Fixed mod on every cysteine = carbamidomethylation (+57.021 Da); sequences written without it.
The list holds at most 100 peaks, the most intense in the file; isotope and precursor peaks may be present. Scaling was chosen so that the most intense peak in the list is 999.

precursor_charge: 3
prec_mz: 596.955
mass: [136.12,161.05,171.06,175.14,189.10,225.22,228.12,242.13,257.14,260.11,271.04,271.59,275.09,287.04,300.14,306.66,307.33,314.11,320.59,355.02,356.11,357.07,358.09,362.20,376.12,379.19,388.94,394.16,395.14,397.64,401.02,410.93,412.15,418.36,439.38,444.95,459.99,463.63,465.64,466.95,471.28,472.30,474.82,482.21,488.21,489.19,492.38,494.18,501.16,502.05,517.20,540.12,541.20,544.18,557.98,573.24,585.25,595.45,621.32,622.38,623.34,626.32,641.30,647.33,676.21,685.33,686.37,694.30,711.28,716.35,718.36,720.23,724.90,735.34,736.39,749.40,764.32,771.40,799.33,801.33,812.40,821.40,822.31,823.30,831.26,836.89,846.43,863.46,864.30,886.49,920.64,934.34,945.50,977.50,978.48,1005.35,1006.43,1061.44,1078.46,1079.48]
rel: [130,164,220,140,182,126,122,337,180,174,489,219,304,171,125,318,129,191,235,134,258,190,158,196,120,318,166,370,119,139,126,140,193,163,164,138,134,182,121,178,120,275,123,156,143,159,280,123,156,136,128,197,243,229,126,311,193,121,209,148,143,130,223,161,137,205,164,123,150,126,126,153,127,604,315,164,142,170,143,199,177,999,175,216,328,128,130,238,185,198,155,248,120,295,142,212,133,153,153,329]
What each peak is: 175.14 = y1 +R, 379.19 = y3 +GF, 492.38 = y4 +L, 621.32 = y5 +E, 735.34 = y6 +N, 863.46 = y7 +Q, 977.50 = y9 +GG, 489.19 = y9++, 1078.46 = y10 +T, 275.09 = b2 +HH, 412.15 = b3 +H, 541.20 = b4 +E, 271.04 = b4++, 320.59 = b5++ +V, 711.28 = b6 +A, 356.11 = b6++, 812.40 = b7 +T, 463.63 = b9++ +GG, 362.20 = y3-NH3, 718.36 = y6-NH3, 846.43 = y7-NH3, 257.14 = b2-H2O, 394.16 = b3-H2O, 395.14 = b3-H2O M+1, 736.39 = y6 M+1, 978.48 = y9 M+1
Proposed peptides:
1. HHHEVATGGQNELGFR: 99%
Calculated monoisotopic mass: 1787.8452 Da
Intensity explained: 32%
Backbone bonds with an ion: 12 of 15
Neutral mass: 1787.843 Da
Residues whose order the peaks leave open: G14-F15

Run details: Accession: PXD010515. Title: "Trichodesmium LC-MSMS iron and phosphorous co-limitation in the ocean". The origin of the sample is Trichodesmium erythraeum IMS101. Recorded for this sample: strain: IMS101. Protease used: trypsin. MS/MS acquired on Orbitrap Fusion. Fragment tolerance: 0.5 m/z.